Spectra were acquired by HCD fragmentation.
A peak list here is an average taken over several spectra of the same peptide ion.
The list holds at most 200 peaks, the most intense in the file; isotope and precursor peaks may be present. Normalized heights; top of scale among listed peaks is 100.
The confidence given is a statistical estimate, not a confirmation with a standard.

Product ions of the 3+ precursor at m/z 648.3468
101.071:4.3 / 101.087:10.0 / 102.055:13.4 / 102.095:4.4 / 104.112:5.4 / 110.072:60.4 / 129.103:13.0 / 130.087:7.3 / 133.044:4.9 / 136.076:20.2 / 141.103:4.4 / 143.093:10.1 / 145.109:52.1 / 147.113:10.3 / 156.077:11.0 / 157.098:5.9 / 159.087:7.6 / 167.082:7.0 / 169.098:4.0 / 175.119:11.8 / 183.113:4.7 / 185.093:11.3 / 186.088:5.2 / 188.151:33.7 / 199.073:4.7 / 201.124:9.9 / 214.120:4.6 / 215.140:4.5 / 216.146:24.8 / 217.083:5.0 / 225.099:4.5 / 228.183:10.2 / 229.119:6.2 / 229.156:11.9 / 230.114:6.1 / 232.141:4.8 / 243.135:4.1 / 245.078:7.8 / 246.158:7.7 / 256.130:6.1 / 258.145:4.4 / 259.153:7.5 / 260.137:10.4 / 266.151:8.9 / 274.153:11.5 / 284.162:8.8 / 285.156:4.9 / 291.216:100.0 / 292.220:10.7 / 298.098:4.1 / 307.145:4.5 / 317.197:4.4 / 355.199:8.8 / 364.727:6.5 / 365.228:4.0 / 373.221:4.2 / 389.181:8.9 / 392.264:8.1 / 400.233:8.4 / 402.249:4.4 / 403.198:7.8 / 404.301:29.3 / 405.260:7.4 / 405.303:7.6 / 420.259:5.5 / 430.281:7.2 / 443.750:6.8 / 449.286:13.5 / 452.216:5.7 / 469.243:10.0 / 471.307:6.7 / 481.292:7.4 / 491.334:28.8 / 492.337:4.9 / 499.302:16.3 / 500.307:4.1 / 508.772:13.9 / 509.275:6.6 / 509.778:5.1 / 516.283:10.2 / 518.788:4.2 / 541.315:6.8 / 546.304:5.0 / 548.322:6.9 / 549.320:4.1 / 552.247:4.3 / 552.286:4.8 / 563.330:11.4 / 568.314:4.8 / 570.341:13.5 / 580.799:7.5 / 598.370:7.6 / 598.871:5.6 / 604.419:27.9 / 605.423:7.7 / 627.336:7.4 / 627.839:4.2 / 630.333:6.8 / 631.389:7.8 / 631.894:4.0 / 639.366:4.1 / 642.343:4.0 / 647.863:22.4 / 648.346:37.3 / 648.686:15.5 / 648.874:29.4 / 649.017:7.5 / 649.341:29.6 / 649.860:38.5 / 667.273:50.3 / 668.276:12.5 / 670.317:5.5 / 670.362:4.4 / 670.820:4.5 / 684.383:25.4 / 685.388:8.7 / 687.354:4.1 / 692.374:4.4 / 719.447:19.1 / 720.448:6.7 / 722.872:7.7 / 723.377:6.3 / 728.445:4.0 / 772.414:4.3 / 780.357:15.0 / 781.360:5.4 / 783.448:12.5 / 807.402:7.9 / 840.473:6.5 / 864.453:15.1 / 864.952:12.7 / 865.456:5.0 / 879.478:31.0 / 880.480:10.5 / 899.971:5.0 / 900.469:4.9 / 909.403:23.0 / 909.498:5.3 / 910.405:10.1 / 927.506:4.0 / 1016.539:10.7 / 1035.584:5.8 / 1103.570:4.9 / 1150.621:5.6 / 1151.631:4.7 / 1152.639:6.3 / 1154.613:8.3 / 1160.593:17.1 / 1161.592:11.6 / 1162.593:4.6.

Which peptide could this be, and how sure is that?
#1 [iTRAQ4plex]-APSVANVGSHC[Carbamidomethyl]DLSLK[iTRAQ4plex], 99%

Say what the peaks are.
ion	m/z
H immonium	110.072
int VG-CO	129.103
C(cam) immonium	133.044
cleaved tag	145.109
int VG	157.098
int PS-H2O	167.082
int LS-H2O	183.113
int PS	185.093
int AN	186.088
a1+	188.151
int LS	201.124
int NV	214.120
b1+	216.146
int SH	225.099
int DL	229.119
int SVA	258.145
int PSV-H2O	266.151
int PSV	284.162
int VAN	285.156
y1+	291.216
y1+ 13C	292.220
int HC[Carbamidomethyl]	298.098
int PSVA	355.199
b3+	400.233
y2+	404.301
y2+ 13C	405.303
int PSVAN	469.243
a4+	471.307
b4-H2O+	481.292
y3+	491.334
y3+ 13C	492.337
b4+	499.302
b4+ 13C	500.307
y7++	508.772
y7++ 13C	509.275
y7++ 13C2	509.778
y8++	552.286
int PSVANV	568.314
b5+	570.341
y9++	580.799
y4+	604.419
y4+ 13C	605.423
y10++	630.333
p-H2O+++	642.343
p+++	648.346
p+++ 13C	648.686
p+++ 13C2	649.017
b12++	670.317
b12++ 13C	670.820
b6+	684.383
b6+ 13C	685.388
y11++	687.354
y5+	719.447
y5+ 13C	720.448
y12++	722.872
y12++ 13C	723.377
y13++	772.414
b7+	783.448
b8+	840.473
y15++	864.453
y15++ 13C	864.952
y15++ 13C2	865.456
y6+	879.478
y6+ 13C	880.480
b9-H2O+	909.498
b9+	927.506
y7+	1016.539
y8+	1103.570
y9+	1160.593
y9+ 13C	1161.592
y9+ 13C2	1162.593

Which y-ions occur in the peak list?
y1, y2, y3, y4, y5, y6, y7, y8, y9, y10, y11, y12, y13 and y15.

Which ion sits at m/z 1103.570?
The identity of the m/z 1103.570 peak is y8+: the last 8 residues (SHCDLSLK), charge 1+.

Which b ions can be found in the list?
b1, b3, b4, b5, b6, b7, b8, b9 and b12.